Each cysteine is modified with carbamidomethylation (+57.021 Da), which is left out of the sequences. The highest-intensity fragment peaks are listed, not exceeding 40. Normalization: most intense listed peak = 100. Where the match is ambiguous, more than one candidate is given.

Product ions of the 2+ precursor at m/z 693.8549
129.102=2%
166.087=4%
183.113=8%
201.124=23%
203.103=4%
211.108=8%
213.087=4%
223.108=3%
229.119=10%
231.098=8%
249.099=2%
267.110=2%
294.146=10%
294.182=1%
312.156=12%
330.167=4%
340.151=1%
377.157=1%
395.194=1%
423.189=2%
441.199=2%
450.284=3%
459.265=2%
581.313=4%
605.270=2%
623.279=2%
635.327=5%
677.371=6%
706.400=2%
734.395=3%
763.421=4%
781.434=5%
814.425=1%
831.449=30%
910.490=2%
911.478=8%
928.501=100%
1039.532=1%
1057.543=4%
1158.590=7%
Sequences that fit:
1) EVTEPPVRQAGGF (confidence 99%)
Modifications: none | Theoretical neutral mass: 1385.6939 Da | Mass error: +1.0 ppm | Intensity explained: 81% | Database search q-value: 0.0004 | Protein: Electron transfer flavoprotein subunit beta (etfb-1, Q9TXI4) | Position in protein: 224-236 | Organism: Caenorhabditis elegans | Order not shown by the fragments: E1-V2, R8-G11
What each peak is:
928.501	y9
831.449	y8
201.124	a2
312.156	b3-18
229.119	b2
231.098	int. TE
211.108	b2-18
911.478	y9-17
1158.590	y11
635.327	y6
166.087	y1
213.087	int. TE-18
1057.543	y10
203.103	int. TE-28
330.167	b3
223.108	y2
734.395	y7
450.284	int. PPVR
441.199	b4-18
1039.532	y10-18
294.182	int. PPV
814.425	y8-17

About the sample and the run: Material from Caenorhabditis elegans was analysed. Sample conditions: strain: syp-4::ha(ie29); gfp::cosa-1(meIs8); genotype: HA-tagged SYP-4, GFP-tagged COSA-1; material: meiotic nuclei from germline; time: young adult (48 hours after L1); medium: peptone-enriched nematode growth medium with E. coli OP50; treatment: bait: anti-HA antibody (SYP-4::HA); extract: anti-HA immunoprecipitation, in-gel digestion. Protease: chymotrypsin.